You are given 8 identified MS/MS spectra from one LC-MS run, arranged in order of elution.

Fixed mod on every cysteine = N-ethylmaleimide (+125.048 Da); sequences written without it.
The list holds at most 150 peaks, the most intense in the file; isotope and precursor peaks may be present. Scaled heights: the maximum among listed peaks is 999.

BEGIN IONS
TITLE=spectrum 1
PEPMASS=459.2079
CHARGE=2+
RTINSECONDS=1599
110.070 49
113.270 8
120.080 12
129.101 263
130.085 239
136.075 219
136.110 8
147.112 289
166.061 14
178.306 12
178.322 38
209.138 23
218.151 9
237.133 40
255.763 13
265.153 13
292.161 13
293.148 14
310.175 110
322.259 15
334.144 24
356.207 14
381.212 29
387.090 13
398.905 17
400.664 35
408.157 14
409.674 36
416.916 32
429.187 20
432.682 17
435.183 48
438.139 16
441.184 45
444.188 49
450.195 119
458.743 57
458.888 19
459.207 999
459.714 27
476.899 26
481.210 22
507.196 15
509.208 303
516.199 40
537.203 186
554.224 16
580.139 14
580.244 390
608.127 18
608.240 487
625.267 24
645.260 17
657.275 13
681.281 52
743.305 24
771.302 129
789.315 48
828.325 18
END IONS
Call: VHFEAYK plus an aluminium ion in place of three protons (+23.958 Da), site not determined (fairly confident, 90%)
Peak labels: 110.070 [Imm-H] | 120.080 [Imm-F] | 129.101 [y1-18] | 130.085 [y1-17] | 136.075 [Imm-Y] | 147.112 [y1] | 209.138 [a2] | 237.133 [b2] | 293.148 [y2-17] | 310.175 [y2] | 356.207 [a3] | 381.212 [y3] | 400.664 [y6-18^2] | 409.674 [y6^2] | 459.207 [prec^2] | 509.208 [a4] | 516.199 [y4-18] | 537.203 [b4] | 580.244 [a5] | 608.240 [b5] | 681.281 [y5] | 743.305 [a6] | 771.302 [b6]

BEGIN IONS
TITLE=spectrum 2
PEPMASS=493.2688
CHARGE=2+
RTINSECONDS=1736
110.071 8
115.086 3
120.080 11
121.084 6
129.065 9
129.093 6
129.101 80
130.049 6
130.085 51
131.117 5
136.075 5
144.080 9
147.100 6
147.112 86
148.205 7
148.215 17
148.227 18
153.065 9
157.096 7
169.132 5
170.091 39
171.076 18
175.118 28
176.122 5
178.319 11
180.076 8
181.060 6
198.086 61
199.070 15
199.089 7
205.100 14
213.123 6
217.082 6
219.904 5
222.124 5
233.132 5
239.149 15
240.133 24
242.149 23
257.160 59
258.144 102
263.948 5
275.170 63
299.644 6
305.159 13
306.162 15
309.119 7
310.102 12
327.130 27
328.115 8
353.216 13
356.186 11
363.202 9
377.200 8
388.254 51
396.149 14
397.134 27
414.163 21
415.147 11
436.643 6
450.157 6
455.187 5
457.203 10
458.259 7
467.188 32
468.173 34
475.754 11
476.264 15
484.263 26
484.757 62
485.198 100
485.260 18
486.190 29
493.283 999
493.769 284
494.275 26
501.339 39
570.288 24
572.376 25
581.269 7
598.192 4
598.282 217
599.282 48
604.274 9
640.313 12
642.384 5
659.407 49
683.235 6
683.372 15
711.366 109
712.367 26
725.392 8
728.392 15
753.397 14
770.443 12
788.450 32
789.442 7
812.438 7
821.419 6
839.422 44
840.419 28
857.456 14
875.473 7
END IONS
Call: QS(-18.01)ESALLQK (fairly confident, 90%)
Calculated monoisotopic mass: 984.5240 Da
Backbone bonds with an ion: 7 of 8
Peak labels: 129.101 [y1-18] | 130.085 [y1-17] | 147.112 [y1] | 170.091 [a2] | 171.076 [int. S(-18.01)E-28] | 180.076 [b2-18] | 181.060 [b2-17] | 198.086 [b2] | 199.070 [int. S(-18.01)E] | 199.089 [b2 M+1] | 217.082 [int. ES] | 242.149 [int. LQ] | 257.160 [y2-18] | 258.144 [y2-17] | 275.170 [y2] | 309.119 [b3-18] | 310.102 [b3-17] | 327.130 [b3] | 388.254 [y3] | 396.149 [b4-18] | 397.134 [b4-17] | 414.163 [b4] | 457.203 [a5] | 467.188 [b5-18] | 468.173 [b5-17] | 484.263 [prec-18^2] | 484.757 [prec-17^2] | 485.198 [b5] | 485.260 [prec-17^2 M+1] | 501.339 [y4] | 570.288 [a6] | 572.376 [y5] | 598.282 [b6] | 599.282 [b6 M+1] | 642.384 [y6-17] | 659.407 [y6] | 683.372 [a7] | 711.366 [b7] | 712.367 [b7 M+1] | 770.443 [y7-18] | 788.450 [y7] | 821.419 [b8-18] | 839.422 [b8] | 840.419 [b8 M+1]

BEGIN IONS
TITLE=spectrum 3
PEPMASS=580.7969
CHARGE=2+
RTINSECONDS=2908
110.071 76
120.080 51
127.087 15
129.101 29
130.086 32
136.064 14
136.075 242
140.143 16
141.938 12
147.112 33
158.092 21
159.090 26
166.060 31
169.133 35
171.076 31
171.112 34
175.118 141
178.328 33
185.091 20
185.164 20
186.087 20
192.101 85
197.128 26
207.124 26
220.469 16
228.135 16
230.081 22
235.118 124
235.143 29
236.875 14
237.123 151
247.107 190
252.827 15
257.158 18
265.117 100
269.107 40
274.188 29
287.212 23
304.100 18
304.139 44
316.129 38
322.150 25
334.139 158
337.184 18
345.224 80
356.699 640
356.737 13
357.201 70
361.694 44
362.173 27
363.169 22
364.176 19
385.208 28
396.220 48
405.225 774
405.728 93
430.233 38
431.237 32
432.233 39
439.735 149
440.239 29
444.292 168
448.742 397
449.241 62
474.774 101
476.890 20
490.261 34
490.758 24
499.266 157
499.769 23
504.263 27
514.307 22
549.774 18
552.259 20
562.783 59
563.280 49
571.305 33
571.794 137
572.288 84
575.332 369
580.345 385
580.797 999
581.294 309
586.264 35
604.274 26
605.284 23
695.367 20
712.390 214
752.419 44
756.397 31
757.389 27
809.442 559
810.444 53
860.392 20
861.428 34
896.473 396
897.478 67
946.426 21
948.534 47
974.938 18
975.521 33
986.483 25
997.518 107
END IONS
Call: YTSPHMVAVR (confident, 99%)
Calculated monoisotopic mass: 1159.5808 Da
Backbone bonds with an ion: 9 of 9
Peak labels: 110.071 [Imm-H] | 136.075 [Imm-Y] | 158.092 [y1-17] | 171.112 [int. VA] | 175.118 [y1] | 185.091 [int. SP] | 207.124 [int. PH-28] | 235.118 [int. PH] | 237.123 [a2] | 247.107 [b2-18] | 257.158 [y2-17] | 265.117 [b2] | 269.107 [int. HM] | 274.188 [y2] | 304.139 [int. SPH-18] | 322.150 [int. SPH] | 334.139 [b3-18] | 345.224 [y3] | 356.699 [y6^2] | 357.201 [y6^2 M+1] | 405.225 [y7^2] | 405.728 [y7^2 M+1] | 439.735 [y8-18^2] | 440.239 [y8-18^2 M+1] | 444.292 [y4] | 448.742 [y8^2] | 449.241 [y8^2 M+1] | 490.261 [y9-18^2] | 490.758 [y9-18^2 M+1] | 499.266 [y9^2] | 499.769 [y9^2 M+1] | 571.794 [prec-18^2] | 572.288 [prec-17^2] | 575.332 [y5] | 580.797 [prec^2] | 581.294 [prec^2 M+1] | 586.264 [b5] | 695.367 [y6-17] | 712.390 [y6] | 809.442 [y7] | 810.444 [y7 M+1] | 896.473 [y8] | 897.478 [y8 M+1] | 986.483 [b9] | 997.518 [y9]

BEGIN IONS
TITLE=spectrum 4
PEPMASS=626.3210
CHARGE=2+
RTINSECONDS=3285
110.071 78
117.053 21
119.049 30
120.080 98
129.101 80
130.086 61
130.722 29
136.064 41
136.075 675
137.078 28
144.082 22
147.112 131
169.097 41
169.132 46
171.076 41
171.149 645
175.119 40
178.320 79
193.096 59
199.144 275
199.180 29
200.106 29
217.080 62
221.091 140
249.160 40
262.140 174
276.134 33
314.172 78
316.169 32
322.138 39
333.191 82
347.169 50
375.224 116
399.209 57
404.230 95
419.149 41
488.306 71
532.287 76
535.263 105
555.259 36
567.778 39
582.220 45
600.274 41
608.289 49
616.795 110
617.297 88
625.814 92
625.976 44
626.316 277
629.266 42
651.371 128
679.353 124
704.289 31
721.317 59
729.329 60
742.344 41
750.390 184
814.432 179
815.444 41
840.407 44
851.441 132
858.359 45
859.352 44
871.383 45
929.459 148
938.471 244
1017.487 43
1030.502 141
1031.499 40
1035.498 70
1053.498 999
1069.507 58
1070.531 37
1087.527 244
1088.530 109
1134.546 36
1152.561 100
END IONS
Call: VVDSTAFQAWK (confident, 99%)
Calculated monoisotopic mass: 1250.6295 Da
Backbone bonds with an ion: 10 of 10
Peak labels: 120.080 [Imm-F] | 129.101 [y1-18] | 130.086 [y1-17] | 147.112 [y1] | 171.149 [a2] | 199.144 [b2] | 276.134 [int. FQ] | 314.172 [b3] | 316.169 [y2-17] | 333.191 [y2] | 347.169 [int. AFQ] | 404.230 [y3] | 532.287 [y4] | 567.778 [y10-18^2] | 679.353 [y5] | 750.390 [y6] | 851.441 [y7] | 938.471 [y8] | 1035.498 [y9-18] | 1053.498 [y9] | 1087.527 [b10-18] | 1088.530 [b10-18 M+1] | 1134.546 [y10-18] | 1152.561 [y10]

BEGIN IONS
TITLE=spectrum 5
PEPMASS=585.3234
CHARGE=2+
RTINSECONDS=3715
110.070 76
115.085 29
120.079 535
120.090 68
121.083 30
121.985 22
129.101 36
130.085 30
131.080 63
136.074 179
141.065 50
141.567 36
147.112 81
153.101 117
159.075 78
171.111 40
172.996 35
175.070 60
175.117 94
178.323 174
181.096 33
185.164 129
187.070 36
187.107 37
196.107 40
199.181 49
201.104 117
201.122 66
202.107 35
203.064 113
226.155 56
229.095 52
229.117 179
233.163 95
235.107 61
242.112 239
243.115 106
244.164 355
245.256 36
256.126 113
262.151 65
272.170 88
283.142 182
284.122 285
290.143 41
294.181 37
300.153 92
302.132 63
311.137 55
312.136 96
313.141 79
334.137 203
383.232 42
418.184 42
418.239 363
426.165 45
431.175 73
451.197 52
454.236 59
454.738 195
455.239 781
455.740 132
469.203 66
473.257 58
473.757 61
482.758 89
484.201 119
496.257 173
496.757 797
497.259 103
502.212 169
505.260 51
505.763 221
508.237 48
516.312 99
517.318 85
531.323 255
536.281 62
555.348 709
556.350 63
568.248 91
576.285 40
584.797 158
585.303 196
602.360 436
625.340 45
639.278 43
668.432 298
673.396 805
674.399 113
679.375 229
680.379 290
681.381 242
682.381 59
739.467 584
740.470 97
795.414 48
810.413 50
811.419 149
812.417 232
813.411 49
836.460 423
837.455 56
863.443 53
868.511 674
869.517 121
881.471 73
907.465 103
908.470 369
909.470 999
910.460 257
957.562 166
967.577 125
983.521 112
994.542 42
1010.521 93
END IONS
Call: N(+0.98)SVEAIPTLPK (confident, 98%)
Calculated monoisotopic mass: 1168.6340 Da
Backbone bonds with an ion: 7 of 10
Peak labels: 129.101 [y1-18] | 130.085 [y1-17] | 147.112 [y1] | 175.070 [a2] | 203.064 [b2] | 226.155 [y2-18] | 244.164 [y2] | 284.122 [b3-18] | 300.153 [int. VEA] | 302.132 [b3] | 431.175 [b4] | 484.201 [b5-18] | 502.212 [b5] | 555.348 [y5] | 556.350 [y5 M+1] | 668.432 [y6] | 739.467 [y7] | 740.470 [y7 M+1] | 868.511 [y8] | 869.517 [y8 M+1] | 908.470 [b9-18] | 967.577 [y9]

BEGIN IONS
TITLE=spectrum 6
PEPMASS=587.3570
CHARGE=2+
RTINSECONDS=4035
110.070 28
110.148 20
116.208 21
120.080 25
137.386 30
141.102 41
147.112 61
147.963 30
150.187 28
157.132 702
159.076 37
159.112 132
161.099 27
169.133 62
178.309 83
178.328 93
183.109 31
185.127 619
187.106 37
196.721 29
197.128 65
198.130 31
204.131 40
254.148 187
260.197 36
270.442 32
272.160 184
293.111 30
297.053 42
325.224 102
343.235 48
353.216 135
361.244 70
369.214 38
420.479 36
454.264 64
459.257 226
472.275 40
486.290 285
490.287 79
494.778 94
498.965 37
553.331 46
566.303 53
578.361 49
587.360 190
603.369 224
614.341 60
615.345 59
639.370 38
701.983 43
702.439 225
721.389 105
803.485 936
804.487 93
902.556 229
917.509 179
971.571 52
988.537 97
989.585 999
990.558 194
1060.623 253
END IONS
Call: LASVTVLETLK (confident, 99%)
Calculated monoisotopic mass: 1172.7016 Da
Backbone bonds with an ion: 10 of 10
Peak labels: 147.112 [y1] | 157.132 [a2] | 159.076 [int. AS] | 159.112 [int. SV-28] | 185.127 [b2] | 187.106 [int. SV] | 254.148 [b3-18] | 260.197 [y2] | 272.160 [b3] | 343.235 [y3-18] | 353.216 [b4-18] | 361.244 [y3] | 454.264 [b5-18] | 472.275 [b5] | 486.290 [y9-18^2] | 490.287 [y4] | 553.331 [b6-18] | 587.360 [prec^2] | 603.369 [y5] | 702.439 [y6] | 803.485 [y7] | 804.487 [y7 M+1] | 902.556 [y8] | 971.571 [y9-18] | 989.585 [y9] | 1060.623 [y10]

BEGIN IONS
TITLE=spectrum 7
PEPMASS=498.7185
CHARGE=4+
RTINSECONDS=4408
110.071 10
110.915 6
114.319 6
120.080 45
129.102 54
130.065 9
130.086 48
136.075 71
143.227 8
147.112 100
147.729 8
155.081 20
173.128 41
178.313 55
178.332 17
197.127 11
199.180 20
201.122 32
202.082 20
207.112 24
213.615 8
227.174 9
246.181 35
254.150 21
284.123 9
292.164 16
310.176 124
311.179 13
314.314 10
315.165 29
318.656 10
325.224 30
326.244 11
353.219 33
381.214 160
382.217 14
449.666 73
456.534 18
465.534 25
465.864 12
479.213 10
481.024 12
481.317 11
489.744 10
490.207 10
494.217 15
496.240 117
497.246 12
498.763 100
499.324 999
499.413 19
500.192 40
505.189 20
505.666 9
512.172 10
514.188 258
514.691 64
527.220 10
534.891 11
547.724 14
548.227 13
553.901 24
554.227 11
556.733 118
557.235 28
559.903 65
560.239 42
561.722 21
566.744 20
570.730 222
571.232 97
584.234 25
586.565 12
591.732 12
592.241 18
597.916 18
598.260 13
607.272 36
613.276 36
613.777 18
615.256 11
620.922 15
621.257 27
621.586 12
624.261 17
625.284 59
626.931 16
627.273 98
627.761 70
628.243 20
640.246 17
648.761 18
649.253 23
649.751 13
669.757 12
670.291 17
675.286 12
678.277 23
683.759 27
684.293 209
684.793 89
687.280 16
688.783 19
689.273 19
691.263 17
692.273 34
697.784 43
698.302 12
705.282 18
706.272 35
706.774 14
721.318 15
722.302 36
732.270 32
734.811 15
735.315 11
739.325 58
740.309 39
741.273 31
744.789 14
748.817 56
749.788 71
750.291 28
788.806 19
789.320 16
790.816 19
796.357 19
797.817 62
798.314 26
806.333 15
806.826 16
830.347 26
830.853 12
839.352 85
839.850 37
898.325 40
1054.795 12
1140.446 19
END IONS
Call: LSNPGEFDELLNEDAYK + a calcium ion in place of two protons (+37.947 Da) (site open) (fairly confident, 90%)
Peak labels: 120.080 [Imm-F] | 129.102 [y1-18] | 130.086 [y1-17] | 136.075 [Imm-Y] | 147.112 [y1] | 173.128 [a2] | 201.122 [b2] | 284.123 [int. PGE] | 292.164 [y2-18] | 310.176 [y2] | 311.179 [y2 M+1] | 315.165 [b3] | 381.214 [y3] | 382.217 [y3 M+1] | 479.213 [y4-17] | 494.217 [prec-18^4] | 496.240 [y4] | 497.246 [y4 M+1] | 607.272 [y5-18] | 615.256 [y10-18^2] | 624.261 [y10^2] | 625.284 [y5] | 688.783 [y11-18^2] | 689.273 [y11-17^2] | 697.784 [y11^2] | 721.318 [y6-18] | 722.302 [y6-17] | 739.325 [y6] | 790.816 [y13^2] | 830.347 [y14-18^2] | 830.853 [y14-18^2 M+1] | 839.352 [y14^2] | 839.850 [y14^2 M+1] | 898.325 [b8] | 1140.446 [b10]

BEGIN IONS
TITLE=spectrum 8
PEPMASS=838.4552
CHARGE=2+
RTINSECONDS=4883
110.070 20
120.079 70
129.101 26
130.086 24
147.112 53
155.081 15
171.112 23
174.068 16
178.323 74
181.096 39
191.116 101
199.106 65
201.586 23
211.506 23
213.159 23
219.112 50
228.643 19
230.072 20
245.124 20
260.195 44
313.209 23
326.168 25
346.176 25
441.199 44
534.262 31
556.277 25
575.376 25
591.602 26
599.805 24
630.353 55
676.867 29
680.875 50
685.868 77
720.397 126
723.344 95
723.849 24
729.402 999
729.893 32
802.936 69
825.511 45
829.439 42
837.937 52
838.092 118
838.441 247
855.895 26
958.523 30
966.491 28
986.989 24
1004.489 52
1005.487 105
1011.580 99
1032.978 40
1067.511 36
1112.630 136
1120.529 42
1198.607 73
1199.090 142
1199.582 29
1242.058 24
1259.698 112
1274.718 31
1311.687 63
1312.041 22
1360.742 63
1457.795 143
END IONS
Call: AFPTFTGEHLTTLIK (confident, 99%)
Calculated monoisotopic mass: 1674.8981 Da
Backbone bonds with an ion: 10 of 14
Peak labels: 110.070 [Imm-H] | 120.079 [Imm-F] | 129.101 [y1-18] | 130.086 [y1-17] | 147.112 [y1] | 171.112 [int. PT-28] | 181.096 [int. PT-18] | 191.116 [a2] | 199.106 [int. PT] | 219.112 [b2] | 260.195 [y2] | 346.176 [int. FPT] | 575.376 [y5] | 630.353 [y11^2] | 680.875 [y12^2] | 720.397 [y13-18^2] | 729.402 [y13^2] | 802.936 [y14^2] | 825.511 [y7] | 829.439 [prec-18^2] | 1011.580 [y9] | 1112.630 [y10] | 1259.698 [y11] | 1360.742 [y12] | 1457.795 [y13]

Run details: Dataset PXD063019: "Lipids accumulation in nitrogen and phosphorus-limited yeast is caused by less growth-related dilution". Species in the dataset: Yarrowia lipolytica and Rhodotorula toruloides. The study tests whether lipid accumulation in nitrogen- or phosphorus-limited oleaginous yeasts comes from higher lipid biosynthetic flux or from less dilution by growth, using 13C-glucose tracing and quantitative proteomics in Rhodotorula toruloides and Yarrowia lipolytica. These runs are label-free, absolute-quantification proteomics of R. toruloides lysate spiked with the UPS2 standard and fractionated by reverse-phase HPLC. The sample: strain: IFO0880; material: cells; method: label-free data-dependent acquisition, Orbitrap Fusion Lumos. Digestion protease: trypsin. Peptide fragmentation: HCD.